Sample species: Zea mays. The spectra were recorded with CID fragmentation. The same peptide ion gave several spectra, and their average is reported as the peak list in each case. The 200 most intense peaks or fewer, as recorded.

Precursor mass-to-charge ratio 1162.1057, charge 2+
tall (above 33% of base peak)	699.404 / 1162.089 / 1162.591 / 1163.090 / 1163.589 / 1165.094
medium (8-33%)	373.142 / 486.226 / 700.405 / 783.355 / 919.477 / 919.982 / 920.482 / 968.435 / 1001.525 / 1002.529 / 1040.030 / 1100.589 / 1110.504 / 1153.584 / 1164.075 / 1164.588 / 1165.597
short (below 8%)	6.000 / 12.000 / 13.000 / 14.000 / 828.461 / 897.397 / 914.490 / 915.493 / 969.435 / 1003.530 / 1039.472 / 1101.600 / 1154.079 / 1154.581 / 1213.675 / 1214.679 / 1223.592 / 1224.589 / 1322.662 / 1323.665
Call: AWDLPEANAAALVSSQPASGIVR, almost certain
Molecular formula: C102H163N29O33; Order not shown by the fragments: A1-D3, P5-A7, S15-Q16, P17-R23
Peak identities: y7+ at 699.40; y9+ at 914.49; y10+ at 1001.53; y11+ at 1100.59; y12+ at 1213.68; y19++ at 919.48; b3+ at 373.14; b4+ at 486.23; b7+ at 783.36; b8+ at 897.40; b9+ at 968.44; b10+ at 1039.47; b11+ at 1110.50; b12+ at 1223.59; b13+ at 1322.66; prec-NH3++ at 1153.58; prec++ at 1162.09; y7+ isotope at 700.41; y9+ isotope at 915.49; y19++ isotope at 919.98; y19++ 2nd isotope at 920.48; b9+ isotope at 969.44; y10+ isotope at 1002.53; y10+ 2nd isotope at 1003.53; y11+ isotope at 1101.60; prec-NH3++ isotope at 1154.08; prec-NH3++ 2nd isotope at 1154.58; prec++ isotope at 1162.59; prec++ 2nd isotope at 1163.09; prec++ 3rd isotope at 1163.59; y12+ isotope at 1214.68; b12+ isotope at 1224.59; b13+ isotope at 1323.67